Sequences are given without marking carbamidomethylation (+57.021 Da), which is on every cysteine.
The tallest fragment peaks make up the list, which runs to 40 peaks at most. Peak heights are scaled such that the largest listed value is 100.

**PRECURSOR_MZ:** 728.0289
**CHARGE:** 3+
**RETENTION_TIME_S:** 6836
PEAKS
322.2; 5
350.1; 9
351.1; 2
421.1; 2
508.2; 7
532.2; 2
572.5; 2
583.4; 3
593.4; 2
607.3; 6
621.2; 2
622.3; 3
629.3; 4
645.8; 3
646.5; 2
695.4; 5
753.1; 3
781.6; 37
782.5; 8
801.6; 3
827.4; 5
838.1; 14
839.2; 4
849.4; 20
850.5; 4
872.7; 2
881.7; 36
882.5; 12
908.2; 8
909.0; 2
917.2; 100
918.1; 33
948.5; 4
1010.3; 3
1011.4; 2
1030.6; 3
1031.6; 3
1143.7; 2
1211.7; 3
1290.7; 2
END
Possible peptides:
* YWASLGDVFINDAFGTLHR [0.99]
Modifications: none; Chemical formula: C102H144N26O28; Monoisotopic mass: 2181.0643 Da; Precursor mass error: +0.2 ppm; Species: Mesomycoplasma hyopneumoniae; Neutral mass: 2181.065 Da; Residues whose order the peaks leave open: N11-D12, A13-F14, G15-R19
Peak annotations: 322.2 -> a2, 350.1 -> b2, 351.1 -> b2 iso1, 421.1 -> b3, 508.2 -> b4, 583.4 -> y5, 621.2 -> b5, 645.8 -> y11 2+, 695.4 -> y12 2+, 753.1 -> y13 2+, 781.6 -> y14 2+, 801.6 -> y7, 838.1 -> y15 2+, 881.7 -> y16 2+, 908.2 -> y17-H2O 2+, 917.2 -> y17 2+, 1010.3 -> y18 2+, 1030.6 -> y9, 1143.7 -> y10, 1290.7 -> y11

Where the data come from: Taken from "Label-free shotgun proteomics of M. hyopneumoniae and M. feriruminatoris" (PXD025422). Organisms in this study: Mesomycoplasma hyopneumoniae 232 and Mycoplasma feriruminatoris. Experimental condition: strain: 232; material: cells; medium: Hayflick medium without glucose with 0.5% sodium pyruvate; time: 48 h growth. Proteolysis: trypsin. Fragmentation by CID; spectra measured on LTQ Orbitrap Velos. Fragment m/z values are accurate only to about 0.5.